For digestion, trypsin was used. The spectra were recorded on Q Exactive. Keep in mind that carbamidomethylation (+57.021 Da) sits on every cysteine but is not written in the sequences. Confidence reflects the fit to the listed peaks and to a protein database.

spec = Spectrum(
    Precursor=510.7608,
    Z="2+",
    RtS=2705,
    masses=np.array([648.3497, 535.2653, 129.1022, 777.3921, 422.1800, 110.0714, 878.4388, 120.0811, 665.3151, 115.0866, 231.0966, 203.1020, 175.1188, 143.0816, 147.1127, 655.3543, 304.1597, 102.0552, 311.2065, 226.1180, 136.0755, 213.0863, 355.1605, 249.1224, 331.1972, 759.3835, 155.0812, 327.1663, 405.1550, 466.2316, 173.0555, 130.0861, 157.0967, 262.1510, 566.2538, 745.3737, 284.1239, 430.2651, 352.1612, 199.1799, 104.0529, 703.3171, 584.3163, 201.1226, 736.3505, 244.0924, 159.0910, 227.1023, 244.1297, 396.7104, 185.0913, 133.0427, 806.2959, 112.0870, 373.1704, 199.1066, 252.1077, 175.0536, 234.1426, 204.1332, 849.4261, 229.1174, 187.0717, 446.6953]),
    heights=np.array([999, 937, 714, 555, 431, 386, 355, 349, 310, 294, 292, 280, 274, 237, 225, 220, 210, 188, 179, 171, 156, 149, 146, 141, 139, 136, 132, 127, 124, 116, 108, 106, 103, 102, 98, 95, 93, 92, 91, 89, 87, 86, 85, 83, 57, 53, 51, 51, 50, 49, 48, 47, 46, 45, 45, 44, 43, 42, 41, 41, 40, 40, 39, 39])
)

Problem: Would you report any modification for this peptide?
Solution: No modification to report.

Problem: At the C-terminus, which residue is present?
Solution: Arginine [R].

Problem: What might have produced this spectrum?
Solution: AATEIICSR 99%

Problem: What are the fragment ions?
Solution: 175.1188 = y1, 262.1510 = y2, 422.1800 = y3, 535.2653 = y4, 648.3497 = y5, 777.3921 = y6, 878.4388 = y7, 143.0816 = b2, 244.1297 = b3, 373.1704 = b4, 405.1550 = y3-NH3, 466.2316 = y8-H2O(2+), 226.1180 = b3-H2O, 355.1605 = b4-H2O, 115.0866 = a2, 203.1020 = int. TE-CO, 213.0863 = int. TE-H2O, 231.0966 = int. TE, 102.0552 = imm. E, 112.0870 = imm. R-NH3, 133.0427 = imm. C(cam)

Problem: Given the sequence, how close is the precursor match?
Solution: m/z (calc) = 510.7608; error = +0.1 ppm.

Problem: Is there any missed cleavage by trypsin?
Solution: None.